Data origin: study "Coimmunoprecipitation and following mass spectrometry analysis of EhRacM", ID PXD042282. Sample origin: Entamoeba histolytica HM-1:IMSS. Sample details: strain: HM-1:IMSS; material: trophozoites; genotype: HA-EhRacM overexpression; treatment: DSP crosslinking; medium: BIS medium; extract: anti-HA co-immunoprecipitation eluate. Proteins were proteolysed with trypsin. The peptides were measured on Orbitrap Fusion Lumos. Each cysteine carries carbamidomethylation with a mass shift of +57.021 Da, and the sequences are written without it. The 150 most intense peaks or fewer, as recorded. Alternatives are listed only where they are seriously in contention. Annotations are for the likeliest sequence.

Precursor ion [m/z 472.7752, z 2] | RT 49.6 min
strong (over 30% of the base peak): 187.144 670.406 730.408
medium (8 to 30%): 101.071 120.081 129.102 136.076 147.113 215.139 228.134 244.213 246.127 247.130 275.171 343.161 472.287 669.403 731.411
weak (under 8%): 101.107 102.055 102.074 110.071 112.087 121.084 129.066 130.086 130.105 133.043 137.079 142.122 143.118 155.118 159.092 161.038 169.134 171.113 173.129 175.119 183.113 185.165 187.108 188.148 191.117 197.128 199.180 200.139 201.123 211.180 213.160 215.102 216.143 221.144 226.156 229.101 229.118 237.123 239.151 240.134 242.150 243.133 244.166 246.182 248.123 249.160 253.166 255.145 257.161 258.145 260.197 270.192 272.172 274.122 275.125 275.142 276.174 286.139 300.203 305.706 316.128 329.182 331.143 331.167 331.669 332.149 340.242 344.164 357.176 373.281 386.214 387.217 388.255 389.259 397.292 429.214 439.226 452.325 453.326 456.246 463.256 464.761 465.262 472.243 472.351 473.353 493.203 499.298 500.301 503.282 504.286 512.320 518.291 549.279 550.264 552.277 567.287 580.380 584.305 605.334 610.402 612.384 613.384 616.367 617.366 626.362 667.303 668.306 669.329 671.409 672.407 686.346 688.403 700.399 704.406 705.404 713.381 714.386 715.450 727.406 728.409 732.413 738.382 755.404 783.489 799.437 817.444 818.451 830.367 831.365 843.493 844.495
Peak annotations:
mz,ion
147.113,y1+ +K
275.171,y2+ +Q
388.255,y3+ +I
503.282,y4+ +D
616.367,y5+ +L
730.408,y6+ +N
843.493,y7+ +L
215.139,b2+ +TL
329.182,b3+ +N
129.102,y1-H2O+
130.086,y1-NH3+
257.161,y2-H2O+
258.145,y2-NH3+
713.381,y6-NH3+
197.128,b2-H2O+
187.144,a2+
343.161,internal NLD
357.176,internal DIQ
456.246,internal LNLD
101.071,immonium Q
101.107,immonium K
102.074,immonium Q isotope
130.105,y1-H2O+ isotope
188.148,a2+ isotope
216.143,b2+ isotope
276.174,y2+ isotope
344.164,internal NLD isotope
389.259,y3+ isotope
504.286,y4+ isotope
617.366,y5+ isotope
714.386,y6-NH3+ isotope
731.411,y6+ isotope
732.413,y6+ 2nd isotope
844.495,y7+ isotope
First choice: TLNLDIQK
Confidence: very strong
Modifications: none
Formula: C41H73N11O14
Monoisotopic mass: 943.5338 Da
Explained intensity: 46%
Bonds covered: 7 of 7
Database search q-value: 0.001
Protein match: Uncharacterized protein (EHI_044360, C4M783)
Location: 44-51
Species: Entamoeba histolytica